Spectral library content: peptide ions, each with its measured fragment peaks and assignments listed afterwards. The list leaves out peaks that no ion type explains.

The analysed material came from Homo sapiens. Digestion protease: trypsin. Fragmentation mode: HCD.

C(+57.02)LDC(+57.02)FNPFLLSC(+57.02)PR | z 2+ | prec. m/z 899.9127
120.081	276	Imm-F
133.043	189	a1
173.129	40	int. LS-CO
175.119	72	y1
201.124	24	int. LS
217.134	23	int. PF-CO
245.129	69	int. PF
255.146	48	y2-NH3
272.172	233	y2
276.065	149	int. DC(+57.02)
280.112	20	int. C(+57.02)F-CO
308.106	21	int. C(+57.02)F
358.213	53	int. PFL
359.172	52	int. FNP
389.148	280	b3
422.149	106	int. C(+57.02)FN
432.203	201	y3
519.235	485	y4
537.180	18	int. DC(+57.02)FN
632.319	517	y5
745.399	207	y6
793.261	79	b6-NH3
890.311	21	b7-NH3
892.474	84	y7
989.524	999	y8
1103.567	304	y9
1250.632	78	y10
Conf.: probable, 90%